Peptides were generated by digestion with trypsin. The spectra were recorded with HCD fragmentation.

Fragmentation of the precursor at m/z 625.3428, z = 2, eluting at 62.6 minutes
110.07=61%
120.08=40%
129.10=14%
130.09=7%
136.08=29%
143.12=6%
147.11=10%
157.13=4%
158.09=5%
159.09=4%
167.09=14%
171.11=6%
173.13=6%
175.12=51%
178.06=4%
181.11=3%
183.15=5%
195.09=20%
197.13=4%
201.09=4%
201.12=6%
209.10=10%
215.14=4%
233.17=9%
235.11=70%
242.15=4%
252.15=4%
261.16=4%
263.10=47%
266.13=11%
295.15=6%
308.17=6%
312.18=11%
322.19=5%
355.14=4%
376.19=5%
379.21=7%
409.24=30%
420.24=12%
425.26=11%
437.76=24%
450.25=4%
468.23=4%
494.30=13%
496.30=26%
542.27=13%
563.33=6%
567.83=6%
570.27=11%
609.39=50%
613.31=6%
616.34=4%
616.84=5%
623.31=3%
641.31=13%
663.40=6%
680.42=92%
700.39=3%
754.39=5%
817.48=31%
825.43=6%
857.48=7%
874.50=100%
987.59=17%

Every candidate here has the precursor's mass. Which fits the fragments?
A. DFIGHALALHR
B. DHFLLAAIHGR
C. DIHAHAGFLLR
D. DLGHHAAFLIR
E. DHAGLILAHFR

Candidate A: DFIGHALALHR.

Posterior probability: 99%
What each peak is: [(175.12, "y1 +R"), (312.18, "y2 +H"), (425.26, "y3 +L"), (496.30, "y4 +A"), (609.39, "y5 +L"), (680.42, "y6 +A"), (817.48, "y7 +H"), (409.24, "y7^2"), (874.50, "y8 +G"), (437.76, "y8^2"), (987.59, "y9 +I"), (494.30, "y9^2"), (567.83, "y10^2 +F"), (263.10, "b2 +DF"), (376.19, "b3 +I"), (570.27, "b5 +GH"), (641.31, "b6 +A"), (754.39, "b7 +L"), (825.43, "b8 +A"), (158.09, "y1-NH3"), (295.15, "y2-NH3"), (663.40, "y6-NH3"), (857.48, "y8-NH3"), (235.11, "a2"), (542.27, "a5"), (613.31, "a6"), (616.34, "parent-H2O^2"), (143.12, "internal IG-CO"), (167.09, "internal GH-CO"), (171.11, "internal IG"), (195.09, "internal GH"), (209.10, "internal HA"), (233.17, "internal FI-CO"), (261.16, "internal FI"), (266.13, "internal GHA"), (308.17, "internal IGH"), (322.19, "internal HAL"), (379.21, "internal IGHA"), (110.07, "imm H"), (120.08, "imm F"), (616.84, "parent-H2O^2 13C")]